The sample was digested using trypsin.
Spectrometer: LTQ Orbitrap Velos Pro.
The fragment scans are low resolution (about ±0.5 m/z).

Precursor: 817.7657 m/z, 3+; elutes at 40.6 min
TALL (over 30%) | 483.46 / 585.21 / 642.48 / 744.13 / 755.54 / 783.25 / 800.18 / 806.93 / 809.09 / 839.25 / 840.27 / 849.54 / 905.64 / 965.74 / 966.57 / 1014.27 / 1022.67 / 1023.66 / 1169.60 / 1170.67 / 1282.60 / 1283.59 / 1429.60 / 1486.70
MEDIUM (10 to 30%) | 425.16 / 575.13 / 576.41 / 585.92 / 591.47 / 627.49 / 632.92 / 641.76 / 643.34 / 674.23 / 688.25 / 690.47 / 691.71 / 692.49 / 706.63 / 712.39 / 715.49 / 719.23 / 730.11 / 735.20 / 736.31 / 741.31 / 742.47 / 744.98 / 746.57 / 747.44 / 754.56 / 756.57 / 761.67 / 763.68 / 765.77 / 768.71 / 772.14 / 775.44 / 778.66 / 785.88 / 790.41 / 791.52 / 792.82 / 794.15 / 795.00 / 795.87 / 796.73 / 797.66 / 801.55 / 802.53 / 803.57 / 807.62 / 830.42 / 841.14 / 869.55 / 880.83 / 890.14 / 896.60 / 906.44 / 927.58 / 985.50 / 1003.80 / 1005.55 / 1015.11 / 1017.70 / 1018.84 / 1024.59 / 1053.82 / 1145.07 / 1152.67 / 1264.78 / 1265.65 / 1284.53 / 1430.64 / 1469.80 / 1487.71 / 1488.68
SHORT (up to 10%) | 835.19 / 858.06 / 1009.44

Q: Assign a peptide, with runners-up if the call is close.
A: PDPDGPLM[Oxidation]SNEIFGPILPVVTVK 0.99

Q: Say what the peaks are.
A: 642.48 (y6), 755.54 (y7), 965.74 (y9), 483.46 (y9^2), 1022.67 (y10), 763.68 (y14^2), 806.93 (y15^2), 880.83 (y16^2), 985.50 (y18^2), 1014.27 (y19^2), 425.16 (b4), 692.49 (b7), 839.25 (b8), 1282.60 (b12), 1429.60 (b13), 715.49 (b13^2), 1486.70 (b14), 744.13 (b14^2), 905.64 (b17^2), 1003.80 (b19^2), 585.21 (b11^2 or y11^2), 641.76 (b12^2 or y12^2), 706.63 (y13^2 or b13-18^2), 1169.60 (b11 or y11), 643.34 (y6 13C), 966.57 (y9 13C), 1023.66 (y10 13C), 1430.64 (b13 13C), 1487.71 (b14 13C)

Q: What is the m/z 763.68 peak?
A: The identity of the m/z 763.68 peak is y14^2: the last 14 residues (NEIFGPILPVVTVK), charge 2+.

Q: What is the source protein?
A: Aldehyde dehydrogenase (calB, A0A0U0QLZ5), residues 373 to 395; number of other genes with the same peptide: 2.